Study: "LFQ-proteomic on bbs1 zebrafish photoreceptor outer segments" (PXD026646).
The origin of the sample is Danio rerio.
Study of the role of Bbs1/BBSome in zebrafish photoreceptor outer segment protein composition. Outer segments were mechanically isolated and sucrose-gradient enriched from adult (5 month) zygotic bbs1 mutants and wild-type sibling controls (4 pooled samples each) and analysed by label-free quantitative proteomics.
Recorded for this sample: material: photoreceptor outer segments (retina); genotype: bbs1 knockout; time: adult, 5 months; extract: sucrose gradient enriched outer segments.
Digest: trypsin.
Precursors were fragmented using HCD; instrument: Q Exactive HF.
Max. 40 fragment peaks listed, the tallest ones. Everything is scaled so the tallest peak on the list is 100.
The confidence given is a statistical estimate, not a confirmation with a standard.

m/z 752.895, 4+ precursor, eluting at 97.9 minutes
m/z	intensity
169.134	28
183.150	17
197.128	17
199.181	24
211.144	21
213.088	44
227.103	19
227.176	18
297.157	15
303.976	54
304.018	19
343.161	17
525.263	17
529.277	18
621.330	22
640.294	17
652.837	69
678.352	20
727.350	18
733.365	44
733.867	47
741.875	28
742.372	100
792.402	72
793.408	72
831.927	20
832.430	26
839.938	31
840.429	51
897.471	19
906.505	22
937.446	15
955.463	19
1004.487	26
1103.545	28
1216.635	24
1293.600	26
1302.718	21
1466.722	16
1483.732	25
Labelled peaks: y15^2+ 742.372, b8 isotope 793.408, b8 792.402, y17^2+ 840.429, y15-H2O^2+ isotope 733.867, internal PD 213.088, y15-H2O^2+ 733.365, internal PV-CO 169.134, b11 1103.545, y17-NH3^2+ isotope 832.430, b10 1004.487, y15 1483.732, b12 1216.635, internal IL-CO 199.181, b6 621.330, internal LP 211.144, y17-NH3^2+ 831.927, b7 678.352, y10 955.463, internal PAFNV 529.277, y8 727.350, internal IL 227.176, internal IN[Deamidated]GG 343.161, internal LP-CO 183.150, internal PV 197.128, y15-NH3 1466.722, y10-H2O 937.446
Likeliest peptide: HIADLAGNPDVILPVPAFNVIN[Deamidated]GGSHAGNK [85%]
Chemical formula: C134H210N38O41; Share of listed intensity explained: 70%; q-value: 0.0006; Protein match: phosphopyruvate hydratase (eno1a, Q6IQP5); Residues: 133-162